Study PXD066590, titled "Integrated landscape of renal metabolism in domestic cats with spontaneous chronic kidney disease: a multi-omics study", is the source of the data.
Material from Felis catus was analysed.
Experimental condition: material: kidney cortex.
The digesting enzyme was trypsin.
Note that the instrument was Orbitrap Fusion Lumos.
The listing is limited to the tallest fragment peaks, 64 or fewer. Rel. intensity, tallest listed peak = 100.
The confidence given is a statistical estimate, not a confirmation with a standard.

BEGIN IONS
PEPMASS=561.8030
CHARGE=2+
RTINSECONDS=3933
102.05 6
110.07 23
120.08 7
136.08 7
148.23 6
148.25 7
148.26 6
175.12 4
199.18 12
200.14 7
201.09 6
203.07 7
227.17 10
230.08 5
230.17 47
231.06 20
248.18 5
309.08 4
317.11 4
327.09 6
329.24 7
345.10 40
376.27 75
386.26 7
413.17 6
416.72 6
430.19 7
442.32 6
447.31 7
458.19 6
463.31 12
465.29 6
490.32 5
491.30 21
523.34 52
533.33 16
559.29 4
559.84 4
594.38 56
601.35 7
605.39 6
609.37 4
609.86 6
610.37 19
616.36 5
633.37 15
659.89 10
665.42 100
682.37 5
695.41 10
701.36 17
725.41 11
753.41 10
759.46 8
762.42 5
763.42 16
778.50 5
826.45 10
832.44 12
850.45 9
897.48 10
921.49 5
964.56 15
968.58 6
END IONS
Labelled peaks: y1 +K(+229.16) 376.27, y2 +F 523.34, y3 +A 594.38, y4 +A 665.42, y5 +I 778.50, b2 +DD 231.06, b3 +N 345.10, b4 +I 458.19, b3-H2O 327.09, a2 203.07, a3 317.11, a4 430.19, int(DN) 230.08, F immonium 120.08, intact tag 230.17
Rank 1: DDNIAAFK(+229.16)
Match probability: 99%
Modifications: a TMT 6/10/11-plex tag on K8; Formula: C47[13C]4H80N11[15N]O16; Theoretical neutral mass: 1121.5920 Da; Matched intensity: 50%; Backbone bonds with an ion: 6 of 7; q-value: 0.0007; Order taken from the database: none